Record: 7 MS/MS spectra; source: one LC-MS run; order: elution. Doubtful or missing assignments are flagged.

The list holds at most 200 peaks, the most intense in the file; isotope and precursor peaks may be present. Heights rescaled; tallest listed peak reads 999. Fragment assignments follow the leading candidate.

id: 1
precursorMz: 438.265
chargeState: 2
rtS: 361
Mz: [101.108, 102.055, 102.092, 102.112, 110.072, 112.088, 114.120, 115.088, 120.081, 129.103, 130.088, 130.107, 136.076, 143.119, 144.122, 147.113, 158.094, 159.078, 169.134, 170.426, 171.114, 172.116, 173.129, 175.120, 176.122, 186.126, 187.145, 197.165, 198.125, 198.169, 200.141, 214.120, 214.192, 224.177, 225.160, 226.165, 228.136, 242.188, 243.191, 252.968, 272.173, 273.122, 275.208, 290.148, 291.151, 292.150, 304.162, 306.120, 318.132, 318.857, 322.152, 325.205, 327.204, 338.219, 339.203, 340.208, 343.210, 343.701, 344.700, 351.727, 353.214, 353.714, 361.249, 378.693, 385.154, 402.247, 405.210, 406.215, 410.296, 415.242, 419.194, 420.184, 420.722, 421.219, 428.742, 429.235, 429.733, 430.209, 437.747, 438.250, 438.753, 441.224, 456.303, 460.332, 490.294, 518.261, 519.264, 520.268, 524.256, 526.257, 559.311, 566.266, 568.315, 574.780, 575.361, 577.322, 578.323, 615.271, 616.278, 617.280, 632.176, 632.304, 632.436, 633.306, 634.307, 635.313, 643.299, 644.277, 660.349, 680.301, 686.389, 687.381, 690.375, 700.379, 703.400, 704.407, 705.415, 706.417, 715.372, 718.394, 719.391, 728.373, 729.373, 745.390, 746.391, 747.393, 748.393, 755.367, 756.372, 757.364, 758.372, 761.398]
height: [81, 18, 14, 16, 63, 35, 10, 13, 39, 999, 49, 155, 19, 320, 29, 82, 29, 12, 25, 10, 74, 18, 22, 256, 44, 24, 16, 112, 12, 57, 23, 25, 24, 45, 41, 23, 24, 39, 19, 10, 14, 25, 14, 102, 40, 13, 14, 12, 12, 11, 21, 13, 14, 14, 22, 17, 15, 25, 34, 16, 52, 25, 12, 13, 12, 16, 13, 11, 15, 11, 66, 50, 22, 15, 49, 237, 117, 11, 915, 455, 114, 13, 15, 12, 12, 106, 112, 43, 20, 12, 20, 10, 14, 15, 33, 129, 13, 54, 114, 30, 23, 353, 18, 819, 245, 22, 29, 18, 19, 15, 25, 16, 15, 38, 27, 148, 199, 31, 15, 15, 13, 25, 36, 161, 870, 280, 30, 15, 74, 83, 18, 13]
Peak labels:
| m/z | ion |
|---|---|
| 147.113 | y1 |
| 361.249 | y3 |
| 490.294 | y4 |
| 577.322 | y5 |
| 705.415 | y6 |
| 353.214 | y6++ |
| 171.114 | b2 |
| 129.103 | y1-H2O |
| 130.088 | y1-NH3 |
| 242.188 | y2-H2O |
| 559.311 | y5-H2O |
| 344.700 | y6-NH3++ |
| 143.119 | a2 |
| 101.108 | imm(K) |
| 102.055 | imm(E) |
| 102.112 | imm(K) isotope |
| 130.107 | y1-H2O isotope |
| 144.122 | a2 isotope |
| 172.116 | b2 isotope |
| 353.714 | y6++ isotope |
| 578.323 | y5 isotope |
| 706.417 | y6 isotope |
Best hit: GIKSETLK [0.75]; or something unlisted [0.25]

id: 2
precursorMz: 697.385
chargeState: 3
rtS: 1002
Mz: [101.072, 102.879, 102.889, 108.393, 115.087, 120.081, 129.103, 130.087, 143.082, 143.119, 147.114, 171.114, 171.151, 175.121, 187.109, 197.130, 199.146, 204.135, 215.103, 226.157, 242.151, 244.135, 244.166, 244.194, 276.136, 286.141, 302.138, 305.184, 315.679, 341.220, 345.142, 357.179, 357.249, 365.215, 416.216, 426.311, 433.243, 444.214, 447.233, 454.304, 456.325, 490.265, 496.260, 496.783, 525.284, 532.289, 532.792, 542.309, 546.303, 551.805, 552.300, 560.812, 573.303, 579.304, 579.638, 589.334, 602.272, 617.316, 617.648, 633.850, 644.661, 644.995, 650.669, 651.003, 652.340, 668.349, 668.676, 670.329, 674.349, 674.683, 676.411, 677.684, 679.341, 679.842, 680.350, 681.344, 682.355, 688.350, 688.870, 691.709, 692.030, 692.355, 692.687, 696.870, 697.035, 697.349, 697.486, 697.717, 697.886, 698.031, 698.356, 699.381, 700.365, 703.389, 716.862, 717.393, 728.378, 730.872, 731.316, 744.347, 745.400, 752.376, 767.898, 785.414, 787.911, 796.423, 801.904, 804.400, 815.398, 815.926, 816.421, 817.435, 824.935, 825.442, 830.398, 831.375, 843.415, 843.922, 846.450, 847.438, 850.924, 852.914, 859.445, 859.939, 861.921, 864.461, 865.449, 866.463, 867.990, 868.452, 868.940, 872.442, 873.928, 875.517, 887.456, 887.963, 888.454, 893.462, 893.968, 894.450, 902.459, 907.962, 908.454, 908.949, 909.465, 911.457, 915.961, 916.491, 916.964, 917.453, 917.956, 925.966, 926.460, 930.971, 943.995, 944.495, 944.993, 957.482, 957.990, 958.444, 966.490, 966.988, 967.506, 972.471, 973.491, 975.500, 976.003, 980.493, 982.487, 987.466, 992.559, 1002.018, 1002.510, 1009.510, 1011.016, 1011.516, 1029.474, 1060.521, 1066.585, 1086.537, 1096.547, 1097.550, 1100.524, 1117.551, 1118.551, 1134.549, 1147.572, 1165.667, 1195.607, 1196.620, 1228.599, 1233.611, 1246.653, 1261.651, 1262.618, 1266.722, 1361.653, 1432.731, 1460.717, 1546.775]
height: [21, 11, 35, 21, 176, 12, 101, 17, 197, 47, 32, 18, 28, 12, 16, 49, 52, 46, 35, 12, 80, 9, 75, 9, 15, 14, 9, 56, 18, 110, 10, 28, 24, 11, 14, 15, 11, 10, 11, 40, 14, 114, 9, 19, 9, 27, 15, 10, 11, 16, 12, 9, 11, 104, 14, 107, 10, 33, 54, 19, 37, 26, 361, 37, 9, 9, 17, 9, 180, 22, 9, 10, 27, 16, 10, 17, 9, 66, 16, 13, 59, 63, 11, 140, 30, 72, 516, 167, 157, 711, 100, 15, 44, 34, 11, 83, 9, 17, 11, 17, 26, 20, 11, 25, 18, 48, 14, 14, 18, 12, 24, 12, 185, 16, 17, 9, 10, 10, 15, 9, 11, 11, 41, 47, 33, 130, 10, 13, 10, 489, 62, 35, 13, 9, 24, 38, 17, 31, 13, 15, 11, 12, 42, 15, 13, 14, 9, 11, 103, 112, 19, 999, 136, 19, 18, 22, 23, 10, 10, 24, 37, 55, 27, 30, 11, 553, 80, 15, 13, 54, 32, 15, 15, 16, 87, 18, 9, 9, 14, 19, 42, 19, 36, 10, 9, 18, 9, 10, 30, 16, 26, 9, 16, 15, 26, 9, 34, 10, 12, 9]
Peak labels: none made
Best hit: none found
A peptide near this m/z would explain some peaks: AAVDSGWREQKFQVGQTGK [z=3] - b2 143.082, y1 147.114, y2 204.135, b3 242.151, y3 305.184, b4 357.179, y4 433.243, y5 490.265, y6 589.334, y7 717.393, b8 843.415, y8 864.461, y9 992.559, b11 1228.599

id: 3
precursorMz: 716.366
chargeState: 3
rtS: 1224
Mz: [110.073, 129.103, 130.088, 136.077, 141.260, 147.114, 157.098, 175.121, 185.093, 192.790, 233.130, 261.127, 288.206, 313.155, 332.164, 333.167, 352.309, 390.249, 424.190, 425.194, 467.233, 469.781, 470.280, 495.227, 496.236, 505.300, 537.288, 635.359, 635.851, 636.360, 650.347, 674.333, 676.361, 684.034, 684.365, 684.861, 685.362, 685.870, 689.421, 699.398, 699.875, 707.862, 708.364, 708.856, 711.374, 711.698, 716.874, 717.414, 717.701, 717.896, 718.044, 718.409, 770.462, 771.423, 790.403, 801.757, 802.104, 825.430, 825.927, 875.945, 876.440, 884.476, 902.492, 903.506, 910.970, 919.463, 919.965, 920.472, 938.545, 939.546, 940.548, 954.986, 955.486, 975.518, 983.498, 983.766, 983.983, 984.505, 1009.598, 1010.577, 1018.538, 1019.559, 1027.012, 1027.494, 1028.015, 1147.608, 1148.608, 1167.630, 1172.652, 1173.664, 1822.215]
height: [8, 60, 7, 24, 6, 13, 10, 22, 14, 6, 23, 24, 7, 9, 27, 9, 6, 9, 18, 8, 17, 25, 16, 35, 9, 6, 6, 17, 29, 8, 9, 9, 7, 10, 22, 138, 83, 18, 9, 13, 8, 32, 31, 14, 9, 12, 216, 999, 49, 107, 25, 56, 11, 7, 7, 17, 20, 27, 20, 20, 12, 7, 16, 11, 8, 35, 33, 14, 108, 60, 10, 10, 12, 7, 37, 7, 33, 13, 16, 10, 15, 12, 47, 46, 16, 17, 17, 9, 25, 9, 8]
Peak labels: none made
Best hit: not identified

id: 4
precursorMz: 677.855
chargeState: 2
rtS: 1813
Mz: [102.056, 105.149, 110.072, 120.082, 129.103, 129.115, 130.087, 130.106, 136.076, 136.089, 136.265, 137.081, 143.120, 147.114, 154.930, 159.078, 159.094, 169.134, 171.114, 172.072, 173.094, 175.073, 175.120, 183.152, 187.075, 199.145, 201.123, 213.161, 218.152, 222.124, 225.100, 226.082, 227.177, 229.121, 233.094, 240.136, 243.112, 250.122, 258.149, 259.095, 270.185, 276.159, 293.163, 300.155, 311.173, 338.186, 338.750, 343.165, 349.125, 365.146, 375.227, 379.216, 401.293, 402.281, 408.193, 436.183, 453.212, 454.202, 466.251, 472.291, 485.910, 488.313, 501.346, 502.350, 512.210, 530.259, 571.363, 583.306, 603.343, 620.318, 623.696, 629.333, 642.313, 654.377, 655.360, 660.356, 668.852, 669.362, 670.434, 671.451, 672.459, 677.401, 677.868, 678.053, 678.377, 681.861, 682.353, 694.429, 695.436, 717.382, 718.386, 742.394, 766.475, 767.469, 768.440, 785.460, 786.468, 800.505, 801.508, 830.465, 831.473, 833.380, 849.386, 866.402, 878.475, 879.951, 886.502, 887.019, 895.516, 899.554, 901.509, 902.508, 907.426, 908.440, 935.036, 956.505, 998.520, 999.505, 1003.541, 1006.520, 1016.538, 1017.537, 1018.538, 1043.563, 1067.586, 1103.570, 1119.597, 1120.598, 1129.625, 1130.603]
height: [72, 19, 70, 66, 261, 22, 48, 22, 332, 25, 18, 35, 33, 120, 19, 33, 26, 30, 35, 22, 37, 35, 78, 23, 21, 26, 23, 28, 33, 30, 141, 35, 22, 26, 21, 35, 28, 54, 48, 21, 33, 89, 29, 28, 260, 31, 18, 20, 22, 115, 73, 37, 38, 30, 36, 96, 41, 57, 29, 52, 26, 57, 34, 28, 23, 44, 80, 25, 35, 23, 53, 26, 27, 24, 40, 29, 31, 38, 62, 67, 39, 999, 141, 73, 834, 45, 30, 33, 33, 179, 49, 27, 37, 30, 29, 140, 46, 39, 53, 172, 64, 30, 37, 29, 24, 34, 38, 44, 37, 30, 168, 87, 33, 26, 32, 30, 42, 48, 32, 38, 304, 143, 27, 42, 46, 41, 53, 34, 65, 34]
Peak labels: none made
Best hit: unidentified

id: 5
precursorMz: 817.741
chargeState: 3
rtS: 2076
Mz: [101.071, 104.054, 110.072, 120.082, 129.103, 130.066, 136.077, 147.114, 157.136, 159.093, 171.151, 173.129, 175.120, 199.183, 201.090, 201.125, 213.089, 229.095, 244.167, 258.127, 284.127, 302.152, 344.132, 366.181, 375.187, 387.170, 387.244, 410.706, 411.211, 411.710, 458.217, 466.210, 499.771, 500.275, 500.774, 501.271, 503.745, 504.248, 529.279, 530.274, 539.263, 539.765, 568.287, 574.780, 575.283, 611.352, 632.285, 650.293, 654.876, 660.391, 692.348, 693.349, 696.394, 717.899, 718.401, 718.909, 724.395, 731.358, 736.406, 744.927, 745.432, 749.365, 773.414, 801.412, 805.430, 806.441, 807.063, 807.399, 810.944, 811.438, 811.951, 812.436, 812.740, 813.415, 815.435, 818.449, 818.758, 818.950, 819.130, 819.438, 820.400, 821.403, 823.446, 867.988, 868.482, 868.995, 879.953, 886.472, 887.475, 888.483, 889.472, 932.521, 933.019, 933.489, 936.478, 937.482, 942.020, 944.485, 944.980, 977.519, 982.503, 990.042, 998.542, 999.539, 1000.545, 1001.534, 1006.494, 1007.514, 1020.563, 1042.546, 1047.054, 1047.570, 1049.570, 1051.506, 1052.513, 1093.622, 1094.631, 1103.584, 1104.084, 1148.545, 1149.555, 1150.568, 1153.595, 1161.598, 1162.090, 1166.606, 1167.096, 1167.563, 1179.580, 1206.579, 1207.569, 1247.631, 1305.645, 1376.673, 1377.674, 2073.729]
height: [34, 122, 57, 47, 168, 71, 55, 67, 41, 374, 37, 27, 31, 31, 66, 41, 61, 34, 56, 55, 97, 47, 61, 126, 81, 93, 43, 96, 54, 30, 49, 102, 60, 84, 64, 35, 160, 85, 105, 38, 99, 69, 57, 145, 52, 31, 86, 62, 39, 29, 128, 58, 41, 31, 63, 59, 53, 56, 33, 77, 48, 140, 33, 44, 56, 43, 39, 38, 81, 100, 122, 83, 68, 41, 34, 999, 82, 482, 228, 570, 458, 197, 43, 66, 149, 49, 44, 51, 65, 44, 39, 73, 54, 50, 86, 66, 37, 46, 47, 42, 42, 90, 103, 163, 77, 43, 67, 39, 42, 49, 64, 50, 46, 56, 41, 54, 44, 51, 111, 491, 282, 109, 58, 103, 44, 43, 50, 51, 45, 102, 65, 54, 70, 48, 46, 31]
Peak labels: none made
Best hit: unassigned

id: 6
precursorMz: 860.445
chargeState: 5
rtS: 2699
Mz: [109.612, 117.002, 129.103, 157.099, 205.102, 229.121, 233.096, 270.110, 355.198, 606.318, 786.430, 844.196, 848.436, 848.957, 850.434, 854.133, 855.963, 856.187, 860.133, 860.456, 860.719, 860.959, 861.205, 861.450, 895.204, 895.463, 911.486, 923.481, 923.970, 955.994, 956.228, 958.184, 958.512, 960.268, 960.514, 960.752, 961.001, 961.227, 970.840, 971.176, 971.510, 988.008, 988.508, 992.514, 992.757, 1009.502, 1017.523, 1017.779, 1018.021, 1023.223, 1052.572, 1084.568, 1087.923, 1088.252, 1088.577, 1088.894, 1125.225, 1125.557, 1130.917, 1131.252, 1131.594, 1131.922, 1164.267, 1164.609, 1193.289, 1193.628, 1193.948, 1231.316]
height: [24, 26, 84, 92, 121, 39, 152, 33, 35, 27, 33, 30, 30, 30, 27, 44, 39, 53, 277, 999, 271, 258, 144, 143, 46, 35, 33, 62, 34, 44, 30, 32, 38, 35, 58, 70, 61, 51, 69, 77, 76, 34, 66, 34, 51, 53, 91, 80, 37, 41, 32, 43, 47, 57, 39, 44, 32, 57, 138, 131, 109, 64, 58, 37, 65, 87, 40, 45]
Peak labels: none made
Best hit: no confident match

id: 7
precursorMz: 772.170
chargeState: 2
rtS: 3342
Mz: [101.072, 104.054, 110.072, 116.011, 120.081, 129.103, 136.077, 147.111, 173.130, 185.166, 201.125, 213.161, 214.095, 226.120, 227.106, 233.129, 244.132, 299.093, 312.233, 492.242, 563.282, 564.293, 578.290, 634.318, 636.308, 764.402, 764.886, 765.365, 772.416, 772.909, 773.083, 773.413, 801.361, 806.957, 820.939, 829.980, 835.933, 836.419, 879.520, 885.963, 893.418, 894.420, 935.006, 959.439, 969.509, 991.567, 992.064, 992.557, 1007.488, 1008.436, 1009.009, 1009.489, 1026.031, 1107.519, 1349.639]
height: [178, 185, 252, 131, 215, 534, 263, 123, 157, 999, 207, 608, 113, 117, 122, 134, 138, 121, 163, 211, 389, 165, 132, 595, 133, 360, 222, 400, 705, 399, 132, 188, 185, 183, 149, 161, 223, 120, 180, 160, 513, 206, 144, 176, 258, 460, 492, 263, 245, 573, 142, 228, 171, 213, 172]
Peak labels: none made
Best hit: no peptide assigned

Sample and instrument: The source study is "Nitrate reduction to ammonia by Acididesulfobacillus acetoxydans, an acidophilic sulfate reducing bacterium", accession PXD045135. Biological source: Acididesulfobacillus acetoxydans. Protease used: trypsin. Fragment spectra were generated by HCD and measured on Orbitrap Exploris 480.